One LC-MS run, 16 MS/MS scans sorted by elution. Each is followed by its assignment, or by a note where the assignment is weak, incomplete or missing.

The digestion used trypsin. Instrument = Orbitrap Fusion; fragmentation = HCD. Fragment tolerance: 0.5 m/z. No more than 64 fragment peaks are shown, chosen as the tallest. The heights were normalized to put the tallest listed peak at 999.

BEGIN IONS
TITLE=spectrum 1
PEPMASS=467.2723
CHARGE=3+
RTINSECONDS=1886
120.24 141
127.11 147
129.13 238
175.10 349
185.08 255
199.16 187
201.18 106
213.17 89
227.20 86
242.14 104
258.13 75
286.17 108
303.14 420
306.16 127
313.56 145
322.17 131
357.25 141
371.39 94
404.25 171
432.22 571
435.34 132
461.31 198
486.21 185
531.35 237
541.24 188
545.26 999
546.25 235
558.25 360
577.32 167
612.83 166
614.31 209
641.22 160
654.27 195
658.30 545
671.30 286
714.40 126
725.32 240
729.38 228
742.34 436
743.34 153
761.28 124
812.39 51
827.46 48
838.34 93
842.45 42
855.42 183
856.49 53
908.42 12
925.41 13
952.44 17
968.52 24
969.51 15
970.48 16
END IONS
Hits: not identified

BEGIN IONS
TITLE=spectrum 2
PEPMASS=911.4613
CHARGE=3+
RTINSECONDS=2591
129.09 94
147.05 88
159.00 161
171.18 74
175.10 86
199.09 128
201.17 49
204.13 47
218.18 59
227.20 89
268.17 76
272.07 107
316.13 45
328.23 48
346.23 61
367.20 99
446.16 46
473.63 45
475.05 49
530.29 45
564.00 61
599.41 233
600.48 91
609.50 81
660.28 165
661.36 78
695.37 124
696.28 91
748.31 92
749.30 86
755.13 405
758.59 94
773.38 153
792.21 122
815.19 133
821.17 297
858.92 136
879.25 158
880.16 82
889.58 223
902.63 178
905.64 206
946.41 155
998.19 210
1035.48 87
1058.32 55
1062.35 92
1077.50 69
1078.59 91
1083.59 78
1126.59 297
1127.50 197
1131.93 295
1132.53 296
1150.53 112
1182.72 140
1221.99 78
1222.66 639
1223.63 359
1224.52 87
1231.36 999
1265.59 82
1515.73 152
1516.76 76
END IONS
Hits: {"SALPTPHEIR(+0.98)NHLDDYVIGQEQAK": 0.55, "SALPTPHEIRN(+0.98)HLDDYVIGQEQAK": 0.35}
Localization is not certain.
Annotation (best match): 1231.36 -> y21(2+); 755.13 -> y19(3+); 821.17 -> y21(3+); 1131.93 -> y19(2+); 905.64 -> prec-H2O(3+); 660.28 -> y6; 159.00 -> b2; 946.41 -> b9; 773.38 -> y7; 1515.73 -> y13; 1182.72 -> y20(2+); 858.92 -> y22(3+); 792.21 -> b14(2+); 1150.53 -> y10; 272.07 -> b3; 129.09 -> y1-H2O; 758.59 -> y13(2+); 147.05 -> y1; 1035.48 -> y9; 1265.59 -> y11; 609.50 -> b11(2+); 661.36 -> y6 isotope; 1083.59 -> y18(2+); 1221.99 -> y21-H2O(2+); 1516.76 -> y13 isotope; 346.23 -> y3; 218.18 -> y2; 201.17 -> y2-NH3; 328.23 -> y3-H2O; 473.63 -> b9(2+)

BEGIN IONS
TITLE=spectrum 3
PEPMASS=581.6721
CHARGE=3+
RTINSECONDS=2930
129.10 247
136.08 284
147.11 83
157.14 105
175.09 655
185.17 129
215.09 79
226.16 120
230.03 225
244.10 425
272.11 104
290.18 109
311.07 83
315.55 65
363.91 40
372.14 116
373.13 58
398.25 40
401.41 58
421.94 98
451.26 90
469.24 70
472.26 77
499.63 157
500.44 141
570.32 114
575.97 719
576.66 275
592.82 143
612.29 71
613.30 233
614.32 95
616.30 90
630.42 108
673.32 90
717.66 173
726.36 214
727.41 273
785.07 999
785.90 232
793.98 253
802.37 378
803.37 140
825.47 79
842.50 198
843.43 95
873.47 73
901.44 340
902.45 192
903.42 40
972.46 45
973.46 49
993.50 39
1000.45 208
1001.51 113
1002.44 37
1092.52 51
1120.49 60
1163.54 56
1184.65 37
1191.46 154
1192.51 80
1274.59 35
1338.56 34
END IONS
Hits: {"RLQAFEGVVIAIRN(+0.98)R": 0.99}
Molecular formula: C77H131N25O21 | Bonds covered: 13 of 14
Annotation: 785.07 -> b14(2+); 575.97 -> prec-H2O(3+); 175.09 -> y1; 802.37 -> b7; 901.44 -> b8; 136.08 -> b2(2+); 727.41 -> b13(2+) or b6-H2O; 793.98 -> y14(2+); 129.10 -> a1; 613.30 -> y5-NH3; 726.36 -> y6-NH3; 1000.45 -> b9; 842.50 -> y7; 902.45 -> b8 isotope; 499.63 -> y9(2+); 592.82 -> b11(2+); 803.37 -> b7 isotope; 1001.51 -> b9 isotope; 290.18 -> y2; 630.42 -> y5; 157.14 -> y1-H2O; 272.11 -> y2-H2O; 421.94 -> y7(2+); 843.43 -> y7 isotope; 614.32 -> y5-NH3 isotope; 451.26 -> b4-H2O or b8(2+); 616.30 -> b5; 673.32 -> y12(2+); 825.47 -> y7-NH3; 612.29 -> y5-H2O; 469.24 -> b4; 398.25 -> b3; 1184.65 -> b11; 1274.59 -> y11

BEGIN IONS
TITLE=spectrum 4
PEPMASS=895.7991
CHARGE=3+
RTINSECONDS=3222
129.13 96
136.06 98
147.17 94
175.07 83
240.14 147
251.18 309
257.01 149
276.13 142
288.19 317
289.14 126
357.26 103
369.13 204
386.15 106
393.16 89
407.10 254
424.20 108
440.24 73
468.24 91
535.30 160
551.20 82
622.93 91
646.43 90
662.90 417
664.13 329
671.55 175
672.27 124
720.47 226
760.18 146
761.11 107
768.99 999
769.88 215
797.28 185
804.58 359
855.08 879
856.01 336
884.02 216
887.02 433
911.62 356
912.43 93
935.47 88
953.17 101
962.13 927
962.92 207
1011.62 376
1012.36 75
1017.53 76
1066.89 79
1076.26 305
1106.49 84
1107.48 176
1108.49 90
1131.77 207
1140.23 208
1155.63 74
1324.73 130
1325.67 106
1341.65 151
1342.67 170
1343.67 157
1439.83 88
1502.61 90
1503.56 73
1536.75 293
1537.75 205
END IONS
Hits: {"MFQQEVTITAPN(+0.98)GLHTRPAAQFVK": 0.95}
Molecular formula: C120H189N33O35S | Bonds covered: 14 of 23
Annotation: 768.99 -> y14(2+); 962.13 -> y18(2+); 855.08 -> y16(2+); 662.90 -> y12(2+); 1011.62 -> y19(2+); 804.58 -> y15(2+); 911.62 -> y17(2+); 251.18 -> a2; 1076.26 -> y20(2+); 1536.75 -> y14; 407.10 -> b3; 720.47 -> y13(2+); 1140.23 -> y21(2+); 1537.75 -> y14 isotope; 535.30 -> b4; 1324.73 -> y12; 672.27 -> b12-H2O(2+); 1325.67 -> y12 isotope; 953.17 -> y18-H2O(2+); 129.13 -> y1-H2O; 147.17 -> y1; 393.16 -> y3; 1439.83 -> y13; 1066.89 -> y20-H2O(2+); 1017.53 -> y9; 1012.36 -> b18(2+)

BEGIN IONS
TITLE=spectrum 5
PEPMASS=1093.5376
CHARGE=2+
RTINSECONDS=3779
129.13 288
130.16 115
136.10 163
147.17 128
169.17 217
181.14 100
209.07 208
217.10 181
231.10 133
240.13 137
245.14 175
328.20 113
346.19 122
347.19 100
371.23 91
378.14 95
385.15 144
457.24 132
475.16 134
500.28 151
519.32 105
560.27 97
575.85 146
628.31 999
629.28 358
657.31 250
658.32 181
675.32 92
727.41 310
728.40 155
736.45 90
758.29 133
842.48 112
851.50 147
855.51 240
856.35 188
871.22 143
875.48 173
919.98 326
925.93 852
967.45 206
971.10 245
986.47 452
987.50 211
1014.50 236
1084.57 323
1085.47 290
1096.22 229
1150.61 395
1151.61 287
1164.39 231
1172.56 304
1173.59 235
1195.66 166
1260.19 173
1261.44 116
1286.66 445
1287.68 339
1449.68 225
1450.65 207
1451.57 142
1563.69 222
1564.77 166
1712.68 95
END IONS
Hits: {"LMTEFNYN(+0.98)SVMQVPRVEK": 0.80, "LMTEFN(+0.98)YNSVMQVPRVEK": 0.05, "LMTEFNYNSVMQVPRVEK at M+1": 0.05}
Annotation (best match): 628.31 -> y5; 986.47 -> y8; 629.28 -> y5 isotope; 1084.57 -> prec-H2O(2+); 727.41 -> y6; 1172.56 -> y10; 129.13 -> y1-H2O; 855.51 -> y7; 1014.50 -> b8; 1173.59 -> y10 isotope; 987.50 -> y8 isotope; 1450.65 -> y12; 217.10 -> a2; 245.14 -> b2; 1564.77 -> y13; 136.10 -> imm Y; 728.40 -> y6 isotope; 1451.57 -> y12 isotope; 475.16 -> b4; 457.24 -> b4-H2O; 147.17 -> y1; 346.19 -> b3; 328.20 -> b3-H2O

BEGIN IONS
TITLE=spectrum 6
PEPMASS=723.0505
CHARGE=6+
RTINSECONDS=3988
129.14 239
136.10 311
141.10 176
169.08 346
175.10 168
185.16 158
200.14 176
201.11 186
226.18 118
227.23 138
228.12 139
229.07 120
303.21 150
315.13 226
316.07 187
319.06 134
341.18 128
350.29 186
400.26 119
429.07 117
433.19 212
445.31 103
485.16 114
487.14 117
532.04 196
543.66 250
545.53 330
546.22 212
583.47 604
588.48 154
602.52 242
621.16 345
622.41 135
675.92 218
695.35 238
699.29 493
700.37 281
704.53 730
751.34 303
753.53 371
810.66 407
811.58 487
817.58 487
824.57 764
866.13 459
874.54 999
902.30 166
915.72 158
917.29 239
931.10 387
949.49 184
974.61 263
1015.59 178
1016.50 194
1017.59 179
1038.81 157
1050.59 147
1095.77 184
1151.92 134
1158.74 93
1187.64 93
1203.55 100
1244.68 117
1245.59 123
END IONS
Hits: {"QRLFLTHGHLFGPENLPALNQNDVLVYGHTHLPVAEQR at M+2": 0.95}
Molecular formula: C196H300N58O54 | Bonds covered: 16 of 37
Annotation: 874.54 -> b15(2+); 824.57 -> y22(3+); 704.53 -> b12(2+) or y12(2+); 699.29 -> y6; 817.58 -> b14(2+); 810.66 -> y14(2+); 931.10 -> b16(2+); 545.53 -> b4; 136.10 -> imm Y; 700.37 -> y6 isotope; 974.61 -> y17(2+); 602.52 -> y5; 546.22 -> b9(2+); 350.29 -> y6(2+); 1095.77 -> y19(2+); 949.49 -> y8; 175.10 -> y1; 1038.81 -> y18(2+); 303.21 -> y2; 1050.59 -> y9; 1244.68 -> y11; 1187.64 -> y10 or y21(2+)

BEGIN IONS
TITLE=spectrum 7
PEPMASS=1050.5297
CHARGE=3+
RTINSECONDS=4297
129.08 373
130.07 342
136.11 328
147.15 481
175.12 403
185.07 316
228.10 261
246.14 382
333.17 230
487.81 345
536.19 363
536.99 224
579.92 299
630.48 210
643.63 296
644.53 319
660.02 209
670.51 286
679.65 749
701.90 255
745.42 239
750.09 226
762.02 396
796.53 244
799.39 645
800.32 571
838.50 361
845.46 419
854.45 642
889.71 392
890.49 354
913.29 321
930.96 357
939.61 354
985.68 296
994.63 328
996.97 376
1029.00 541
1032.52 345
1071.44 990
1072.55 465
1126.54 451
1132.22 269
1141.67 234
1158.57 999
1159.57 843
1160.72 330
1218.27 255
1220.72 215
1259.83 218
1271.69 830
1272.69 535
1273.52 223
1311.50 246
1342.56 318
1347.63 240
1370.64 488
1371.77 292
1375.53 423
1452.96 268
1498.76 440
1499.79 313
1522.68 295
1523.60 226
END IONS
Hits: {"SGEGM(+15.99)GIRLDNASAFQGAVISPHYDSLLVK at M+1": 0.85}
Molecular formula: C137H218N38O45S | Bonds covered: 12 of 29
Annotation: 1158.57 -> y10; 1071.44 -> y9; 1159.57 -> y10 isotope; 1271.69 -> y11; 854.45 -> b17(2+); 1272.69 -> y11 isotope; 1370.64 -> y12; 147.15 -> y1; 1072.55 -> y9 isotope; 1498.76 -> y14; 1375.53 -> b14; 845.46 -> b17-H2O(2+); 762.02 -> b15(2+); 889.71 -> b18(2+); 246.14 -> y2; 129.08 -> y1-H2O; 536.19 -> y9(2+); 939.61 -> b19(2+); 487.81 -> y8(2+); 1032.52 -> b10; 136.11 -> imm Y; 1499.79 -> y14 isotope; 579.92 -> y10(2+); 1522.68 -> b15; 1371.77 -> y12 isotope; 228.10 -> y2-H2O; 1347.63 -> a14; 750.09 -> y14(2+); 1523.60 -> b15 isotope

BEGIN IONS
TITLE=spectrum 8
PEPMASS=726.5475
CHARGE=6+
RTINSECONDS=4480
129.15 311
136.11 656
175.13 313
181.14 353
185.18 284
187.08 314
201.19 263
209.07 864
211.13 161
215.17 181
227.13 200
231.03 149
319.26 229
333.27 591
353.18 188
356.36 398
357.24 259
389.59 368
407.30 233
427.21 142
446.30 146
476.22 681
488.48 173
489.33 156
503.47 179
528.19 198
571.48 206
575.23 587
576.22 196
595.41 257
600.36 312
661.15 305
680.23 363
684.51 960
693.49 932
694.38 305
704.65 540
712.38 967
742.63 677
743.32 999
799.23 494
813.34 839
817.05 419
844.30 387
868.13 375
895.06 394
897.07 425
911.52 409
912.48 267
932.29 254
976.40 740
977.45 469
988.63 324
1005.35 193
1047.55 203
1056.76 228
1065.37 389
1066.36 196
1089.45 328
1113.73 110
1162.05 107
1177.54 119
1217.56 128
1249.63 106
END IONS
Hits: {"HAFATHLLNHGADLRVVQMLLGHSDLSTTQIYTHVATER at M+1": 0.95}
Molecular formula: C191H302N58O57S | Bonds covered: 21 of 38
Annotation: 712.38 -> y6; 693.49 -> b13(2+); 209.07 -> b2; 813.34 -> y7; 976.40 -> y8; 476.22 -> y4; 742.63 -> b20(3+); 136.11 -> imm Y; 333.27 -> b6(2+); 575.23 -> y5; 799.23 -> b22(3+); 977.45 -> y8 isotope; 911.52 -> y16(2+); 389.59 -> b7(2+); 181.14 -> a2; 1089.45 -> y9; 175.13 -> y1; 600.36 -> b11(2+); 407.30 -> y7(2+); 1056.76 -> b19(2+); 1047.55 -> b19-H2O(2+); 528.19 -> b5; 576.22 -> y5 isotope; 1005.35 -> b9; 503.47 -> b9(2+); 446.30 -> b8(2+); 427.21 -> b4; 1217.56 -> y10

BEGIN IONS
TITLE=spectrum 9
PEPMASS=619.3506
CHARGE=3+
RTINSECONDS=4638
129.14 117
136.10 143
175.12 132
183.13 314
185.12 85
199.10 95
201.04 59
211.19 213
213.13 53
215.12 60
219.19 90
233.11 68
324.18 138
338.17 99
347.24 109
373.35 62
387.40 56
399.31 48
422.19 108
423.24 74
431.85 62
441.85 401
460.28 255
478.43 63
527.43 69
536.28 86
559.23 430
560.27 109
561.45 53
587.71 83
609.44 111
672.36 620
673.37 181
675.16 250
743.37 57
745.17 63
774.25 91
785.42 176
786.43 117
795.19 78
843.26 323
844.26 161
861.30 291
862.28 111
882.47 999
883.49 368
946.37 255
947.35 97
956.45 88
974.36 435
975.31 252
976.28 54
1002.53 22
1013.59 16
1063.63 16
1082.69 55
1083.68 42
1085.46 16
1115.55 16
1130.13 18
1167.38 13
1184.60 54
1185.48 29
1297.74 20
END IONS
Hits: {"W(+15.99)RSNDVSLPILVLTAR": 0.70}
Annotation: 882.47 -> y8; 672.36 -> y6; 974.36 -> b8; 559.23 -> y5; 441.85 -> y8(2+); 883.49 -> y8 isotope; 843.26 -> b7-H2O; 861.30 -> b7; 460.28 -> y4; 975.31 -> b8 isotope; 675.16 -> b5; 673.37 -> y6 isotope; 785.42 -> y7; 175.12 -> y1; 862.28 -> b7 isotope; 347.24 -> y3; 338.17 -> b5(2+); 774.25 -> b6; 956.45 -> b8-H2O; 536.28 -> b9(2+); 1082.69 -> y10; 1184.60 -> b10; 1083.68 -> y10 isotope; 1185.48 -> b10 isotope; 1297.74 -> b11

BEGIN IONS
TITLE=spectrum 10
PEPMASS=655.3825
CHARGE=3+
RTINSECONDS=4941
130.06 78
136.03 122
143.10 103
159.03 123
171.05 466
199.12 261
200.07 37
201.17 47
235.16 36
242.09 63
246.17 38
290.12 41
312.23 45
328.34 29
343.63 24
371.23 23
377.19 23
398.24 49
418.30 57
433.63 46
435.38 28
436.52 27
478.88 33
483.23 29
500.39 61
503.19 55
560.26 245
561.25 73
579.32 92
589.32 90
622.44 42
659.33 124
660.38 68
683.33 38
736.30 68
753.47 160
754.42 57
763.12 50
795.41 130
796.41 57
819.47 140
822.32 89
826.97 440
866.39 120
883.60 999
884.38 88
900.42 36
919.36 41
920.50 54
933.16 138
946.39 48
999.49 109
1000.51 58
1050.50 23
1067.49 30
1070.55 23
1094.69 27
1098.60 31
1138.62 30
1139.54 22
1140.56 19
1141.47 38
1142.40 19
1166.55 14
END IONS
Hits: {"VVLFGK(+42.01)LAEVASEYLRK": 0.60}
Annotation: 883.60 -> y15(2+); 171.05 -> a2; 826.97 -> y14(2+); 199.12 -> b2; 753.47 -> y13(2+); 933.16 -> y16(2+); 795.41 -> y6; 136.03 -> imm Y; 866.39 -> y7; 999.49 -> b9; 579.32 -> y4; 589.32 -> y15(3+); 822.32 -> b15-H2O(2+); 130.06 -> y1-NH3; 500.39 -> b9(2+); 1000.51 -> b9 isotope; 796.41 -> y6 isotope; 312.23 -> b3; 290.12 -> y4(2+); 1098.60 -> b10; 483.23 -> y8(2+); 1094.69 -> y9; 343.63 -> b6(2+)

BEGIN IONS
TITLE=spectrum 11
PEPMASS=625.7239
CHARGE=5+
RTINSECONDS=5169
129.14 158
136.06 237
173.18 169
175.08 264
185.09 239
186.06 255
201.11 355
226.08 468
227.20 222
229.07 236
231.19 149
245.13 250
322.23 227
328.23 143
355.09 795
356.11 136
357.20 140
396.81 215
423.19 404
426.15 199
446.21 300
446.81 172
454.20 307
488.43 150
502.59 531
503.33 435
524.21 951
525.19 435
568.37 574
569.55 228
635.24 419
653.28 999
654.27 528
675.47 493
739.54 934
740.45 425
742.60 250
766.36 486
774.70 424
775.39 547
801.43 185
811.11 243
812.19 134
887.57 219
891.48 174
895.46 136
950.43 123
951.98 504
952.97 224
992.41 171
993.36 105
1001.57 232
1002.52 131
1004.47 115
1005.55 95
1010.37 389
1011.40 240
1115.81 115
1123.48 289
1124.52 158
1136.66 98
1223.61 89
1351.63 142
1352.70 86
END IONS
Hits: {"LHK(+42.01)AHYVLMNVEAPQEVIDELETTFR": 0.80, "(+42.01)-LHKAHYVLMNVEAPQEVIDELETTFR": 0.05}
Localization is not certain.
Annotation (best match): 653.28 -> y5; 524.21 -> y4; 739.54 -> b12(2+); 568.37 -> b9(2+); 654.27 -> y5 isotope; 951.98 -> b16(2+); 766.36 -> y6; 525.19 -> y4 isotope; 774.70 -> b13(2+); 635.24 -> b16(3+) or y5-H2O; 423.19 -> y3; 1010.37 -> y8; 446.21 -> b7(2+); 1123.48 -> y9; 175.08 -> y1; 1011.40 -> y8 isotope; 136.06 -> imm Y; 1001.57 -> b17(2+); 322.23 -> y2; 887.57 -> b15(2+); 396.81 -> b6(2+); 891.48 -> b7; 992.41 -> y8-H2O or b17-H2O(2+); 1124.52 -> y9 isotope; 1351.63 -> y11; 895.46 -> y7; 1115.81 -> b19(2+); 1004.47 -> b8 or y25(3+)

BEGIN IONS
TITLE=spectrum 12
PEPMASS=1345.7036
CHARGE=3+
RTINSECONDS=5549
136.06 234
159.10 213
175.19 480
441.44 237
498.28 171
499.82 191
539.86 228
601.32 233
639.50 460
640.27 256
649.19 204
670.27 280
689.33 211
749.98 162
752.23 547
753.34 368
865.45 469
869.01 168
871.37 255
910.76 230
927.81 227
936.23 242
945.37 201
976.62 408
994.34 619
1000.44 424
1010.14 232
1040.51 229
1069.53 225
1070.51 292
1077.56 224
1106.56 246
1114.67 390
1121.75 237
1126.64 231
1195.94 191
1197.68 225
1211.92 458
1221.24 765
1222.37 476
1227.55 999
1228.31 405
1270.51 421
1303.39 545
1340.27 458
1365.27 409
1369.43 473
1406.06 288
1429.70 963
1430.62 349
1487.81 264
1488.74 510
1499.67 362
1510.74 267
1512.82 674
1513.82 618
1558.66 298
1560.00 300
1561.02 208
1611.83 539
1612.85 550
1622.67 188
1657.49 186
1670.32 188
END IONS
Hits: {"AEETSNRVINGVVELPKDQAVLIEPFDTVTVQGFYR at M+1": 0.90}
Molecular formula: C180H285N47O58 | Bonds covered: 12 of 35
Annotation: 1429.70 -> y12; 1612.85 -> b15 isotope; 1303.39 -> b24(2+); 1611.83 -> b15; 175.19 -> y1; 1211.92 -> y21(2+); 1000.44 -> b9; 1270.51 -> b12; 976.62 -> b18(2+); 1114.67 -> b10; 1430.62 -> y12 isotope; 1558.66 -> y13; 1070.51 -> y9; 670.27 -> y5; 136.06 -> imm Y; 1040.51 -> b19(2+); 749.98 -> b14(2+)

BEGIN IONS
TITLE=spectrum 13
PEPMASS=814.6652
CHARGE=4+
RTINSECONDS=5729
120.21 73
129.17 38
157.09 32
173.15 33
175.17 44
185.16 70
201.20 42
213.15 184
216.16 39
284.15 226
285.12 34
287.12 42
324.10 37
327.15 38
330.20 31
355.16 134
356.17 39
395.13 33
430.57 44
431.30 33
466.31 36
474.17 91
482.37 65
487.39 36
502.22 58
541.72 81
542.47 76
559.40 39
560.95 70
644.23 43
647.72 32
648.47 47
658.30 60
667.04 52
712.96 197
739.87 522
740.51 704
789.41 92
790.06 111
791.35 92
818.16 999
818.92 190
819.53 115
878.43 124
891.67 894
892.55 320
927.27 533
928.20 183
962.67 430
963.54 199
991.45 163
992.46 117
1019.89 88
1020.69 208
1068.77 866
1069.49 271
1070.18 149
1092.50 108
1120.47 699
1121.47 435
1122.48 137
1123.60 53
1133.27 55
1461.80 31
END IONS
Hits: {"VGDK(+42.01)TTFSLEPDAAFGVPSPDLIQYFSRR": 0.45, "(+42.01)-VGDKTTFSLEPDAAFGVPSPDLIQYFSRR": 0.05}
Localization is not certain.
Annotation (best match): 818.16 -> y14(2+); 891.67 -> y15(2+); 1068.77 -> y19(2+); 1120.47 -> b10; 927.27 -> y16(2+); 739.87 -> y12(2+); 1121.47 -> b10 isotope; 962.67 -> y17(2+); 712.96 -> y19(3+); 991.45 -> b9; 878.43 -> b8; 992.46 -> b9 isotope; 1092.50 -> a10; 791.35 -> b7; 789.41 -> y13(2+); 1019.89 -> y18(2+); 541.72 -> y8(2+); 120.21 -> imm F; 560.95 -> b10(2+); 1133.27 -> y20(2+); 667.04 -> b12(2+); 175.17 -> y1; 644.23 -> b6; 129.17 -> a2; 647.72 -> y10(2+); 1461.80 -> y12-NH3

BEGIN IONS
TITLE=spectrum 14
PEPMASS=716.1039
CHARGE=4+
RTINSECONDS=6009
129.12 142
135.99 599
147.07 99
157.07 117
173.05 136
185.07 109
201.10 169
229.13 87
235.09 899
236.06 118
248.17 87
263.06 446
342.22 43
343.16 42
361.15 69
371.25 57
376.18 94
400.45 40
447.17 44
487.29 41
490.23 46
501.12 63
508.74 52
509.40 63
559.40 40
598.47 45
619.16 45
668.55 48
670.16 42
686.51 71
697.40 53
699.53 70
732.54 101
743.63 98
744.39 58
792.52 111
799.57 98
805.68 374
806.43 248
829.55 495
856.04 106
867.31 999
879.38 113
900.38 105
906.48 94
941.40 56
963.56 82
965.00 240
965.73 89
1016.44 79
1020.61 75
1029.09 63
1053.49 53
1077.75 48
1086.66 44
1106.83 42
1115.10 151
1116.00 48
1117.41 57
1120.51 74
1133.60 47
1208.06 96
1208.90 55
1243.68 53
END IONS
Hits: {"YVLAGEGN(+0.98)KAFTSEEFTHFLEELTK": 0.80}
Annotation: 867.31 -> y23(3+); 235.09 -> a2; 135.99 -> imm Y; 829.55 -> y22(3+); 263.06 -> b2; 805.68 -> y13(2+); 965.00 -> y16(2+); 1115.10 -> y19(2+); 129.12 -> y1-H2O; 879.38 -> y7; 856.04 -> y14(2+); 732.54 -> y6; 147.07 -> y1; 743.63 -> y19(3+); 799.57 -> b15(2+); 1208.06 -> y21(2+); 376.18 -> b3; 248.17 -> y2; 1016.44 -> y8; 686.51 -> y17(3+); 361.15 -> y3; 1029.09 -> y17(2+); 1117.41 -> y9; 697.40 -> y11(2+); 1243.68 -> y22(2+); 1133.60 -> b11-H2O; 490.23 -> y4; 619.16 -> y5; 447.17 -> b4; 1086.66 -> y18(2+); 559.40 -> y9(2+)

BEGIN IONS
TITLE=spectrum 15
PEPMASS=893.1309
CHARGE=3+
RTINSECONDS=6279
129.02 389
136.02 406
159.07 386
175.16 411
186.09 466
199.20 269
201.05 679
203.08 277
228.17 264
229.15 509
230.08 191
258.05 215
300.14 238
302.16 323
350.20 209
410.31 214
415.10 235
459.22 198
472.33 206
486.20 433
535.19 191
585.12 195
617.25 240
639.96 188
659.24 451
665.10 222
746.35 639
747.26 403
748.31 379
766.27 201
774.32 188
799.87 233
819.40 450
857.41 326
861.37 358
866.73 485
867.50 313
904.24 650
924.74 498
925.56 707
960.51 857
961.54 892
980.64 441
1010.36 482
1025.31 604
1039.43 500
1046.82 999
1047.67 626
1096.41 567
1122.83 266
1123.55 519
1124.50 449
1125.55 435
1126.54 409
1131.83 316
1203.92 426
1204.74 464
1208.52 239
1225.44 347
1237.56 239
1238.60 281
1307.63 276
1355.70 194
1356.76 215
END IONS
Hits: {"AMVQGITQN(+0.98)NAQIVFEALMSNLRK": 0.45, "AMVQGITQ(+0.98)NNAQIVFEALMSNLRK": 0.20, "AMVQGITQNN(+0.98)AQIVFEALMSNLRK": 0.15, "AMVQGITQNNAQ(+0.98)IVFEALMSNLRK": 0.10}
Localization is not certain.
Annotation (best match): 1096.41 -> y19(2+); 1039.43 -> y18(2+); 924.74 -> y16(2+); 175.16 -> a2; 129.02 -> y1-H2O; 861.37 -> y7; 302.16 -> b3; 1131.83 -> b21(2+); 1238.60 -> y22(2+); 203.08 -> b2; 1307.63 -> y11; 1122.83 -> b21-H2O(2+); 617.25 -> y5 or y16(3+); 1208.52 -> y10; 799.87 -> b15-H2O(2+); 766.27 -> y13-H2O(2+) or y13-NH3(2+); 459.22 -> a5

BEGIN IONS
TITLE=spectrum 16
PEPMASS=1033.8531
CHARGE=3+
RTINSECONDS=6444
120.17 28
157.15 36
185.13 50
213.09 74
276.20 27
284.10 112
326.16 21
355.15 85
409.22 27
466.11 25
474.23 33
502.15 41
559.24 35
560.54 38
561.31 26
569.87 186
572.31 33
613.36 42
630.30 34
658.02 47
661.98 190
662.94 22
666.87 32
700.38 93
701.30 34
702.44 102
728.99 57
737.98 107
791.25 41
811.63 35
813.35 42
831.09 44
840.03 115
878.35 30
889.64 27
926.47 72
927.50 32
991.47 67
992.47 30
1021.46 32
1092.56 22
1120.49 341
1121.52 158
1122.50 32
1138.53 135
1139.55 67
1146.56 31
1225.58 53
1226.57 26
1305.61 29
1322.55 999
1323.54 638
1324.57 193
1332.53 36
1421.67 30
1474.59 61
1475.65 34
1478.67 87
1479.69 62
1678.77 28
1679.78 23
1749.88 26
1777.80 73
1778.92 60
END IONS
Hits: {"(+42.01)-VGDKTTFSLEPDAAFGVPSPDLIQYFSR": 0.40, "VGDK(+42.01)TTFSLEPDAAFGVPSPDLIQYFSR": 0.15}
Localization is not certain.
Annotation (best match): 1322.55 -> y11; 1323.54 -> y11 isotope; 1120.49 -> b10; 661.98 -> y11(2+); 569.87 -> y9(2+); 1138.53 -> y9; 840.03 -> b16(2+) or y15-H2O(2+); 737.98 -> b14(2+); 702.44 -> b13(2+); 700.38 -> y5; 1478.67 -> y13; 1777.80 -> b17; 926.47 -> y7; 991.47 -> b9; 1139.55 -> y9 isotope; 1474.59 -> b14; 1778.92 -> b17 isotope; 728.99 -> b14-H2O(2+); 1225.58 -> y10; 613.36 -> y10(2+); 791.25 -> b7; 157.15 -> y1-H2O; 1332.53 -> b12; 811.63 -> b15(2+); 701.30 -> y5 isotope; 1475.65 -> b14 isotope; 572.31 -> y4; 927.50 -> y7 isotope; 666.87 -> b12(2+); 992.47 -> b9 isotope; 878.35 -> b8; 1421.67 -> y12; 1305.61 -> y11-NH3; 120.17 -> imm F; 1678.77 -> b16; 889.64 -> b17(2+); 409.22 -> y3; 1226.57 -> y10 isotope